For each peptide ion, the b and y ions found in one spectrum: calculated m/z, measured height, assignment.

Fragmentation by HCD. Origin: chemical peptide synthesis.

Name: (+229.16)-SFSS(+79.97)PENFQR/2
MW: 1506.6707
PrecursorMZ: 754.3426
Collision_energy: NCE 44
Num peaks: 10
175.119 909 y1
303.178 160 y2
317.202 999 b1
450.246 170 y3
464.271 649 b2
479.195 130 y7++
551.303 290 b3
564.289 340 y4
693.331 20 y5
790.384 390 y6

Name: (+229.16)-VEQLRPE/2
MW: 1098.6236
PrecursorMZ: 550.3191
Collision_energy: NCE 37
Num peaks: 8
329.239 310 b1
401.214 250 y3
458.281 430 b2
514.298 100 y4
586.340 999 b3
642.357 290 y5
699.424 929 b4
771.400 340 y6

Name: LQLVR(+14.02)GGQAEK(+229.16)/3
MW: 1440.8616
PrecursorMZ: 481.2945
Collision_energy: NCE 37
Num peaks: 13
242.150 200 b2
355.234 10 b3
376.276 190 y1
494.790 60 y7++
505.318 140 y2
544.325 230 y8++
576.355 130 y3
600.867 999 y9++
664.896 280 y10++
704.414 20 y4
738.462 20 b7
761.435 30 y5
818.457 90 y6

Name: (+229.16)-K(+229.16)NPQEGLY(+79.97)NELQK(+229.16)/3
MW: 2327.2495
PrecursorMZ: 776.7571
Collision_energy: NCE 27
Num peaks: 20
294.218 160 b1++
351.239 420 b2++
376.276 360 y1
463.795 340 b4++
504.334 290 y2
528.316 999 b5++
556.827 150 b6++
613.369 300 b7++
617.418 280 y3
701.471 90 b2
734.884 310 b8++
746.461 90 y4
791.905 220 b9++
814.400 210 y11++
856.426 380 b10++
860.504 190 y5
912.969 290 b11++
976.998 220 b12++
1103.534 120 y6
1273.639 260 y8

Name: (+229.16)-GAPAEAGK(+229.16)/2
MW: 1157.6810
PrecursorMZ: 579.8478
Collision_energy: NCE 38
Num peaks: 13
287.192 360 b1
358.229 899 b2
376.276 190 y1
433.297 290 y2
455.282 70 b3
504.334 450 y3
526.319 100 b4
633.377 170 y4
655.361 290 b5
704.414 120 y5
726.398 110 b6
783.420 90 b7
801.467 999 y6

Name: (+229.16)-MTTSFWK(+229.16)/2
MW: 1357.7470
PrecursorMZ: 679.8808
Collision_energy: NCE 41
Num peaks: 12
361.211 929 b1
376.276 999 y1
462.258 569 b2
562.355 779 y2
563.306 420 b3
650.338 789 b4
709.423 280 y3
796.456 240 y4
797.406 340 b5
897.503 160 y5
983.486 80 b6
998.551 160 y6

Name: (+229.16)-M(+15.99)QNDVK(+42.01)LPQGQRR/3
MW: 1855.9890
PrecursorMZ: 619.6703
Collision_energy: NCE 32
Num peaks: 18
175.119 100 y1
258.654 10 y4++
371.209 110 y6++
377.206 20 b1
427.751 40 y7++
502.258 50 b6++
512.804 30 y8++
516.300 10 y4
562.338 999 y9++
676.873 20 y11++
734.334 180 b4
740.903 50 y12++
741.411 140 y6
833.402 60 b5
841.946 30 b12++
854.495 20 y7
1003.508 50 b6
1116.592 20 b7

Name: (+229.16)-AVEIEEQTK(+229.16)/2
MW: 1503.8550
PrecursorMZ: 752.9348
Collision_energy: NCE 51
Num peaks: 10
301.207 999 b1
376.276 130 y1
400.276 430 b2
477.323 70 y2
529.318 609 b3
605.382 20 y3
642.402 90 b4
734.425 10 y4
771.445 50 b5
900.488 10 b6

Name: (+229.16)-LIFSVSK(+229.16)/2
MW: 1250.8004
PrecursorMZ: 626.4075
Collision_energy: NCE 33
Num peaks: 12
343.254 999 b1
376.276 320 y1
456.338 679 b2
463.308 539 y2
562.376 240 y3
603.407 320 b3
649.408 490 y4
690.439 280 b4
789.507 170 b5
796.477 799 y5
876.539 80 b6
909.561 559 y6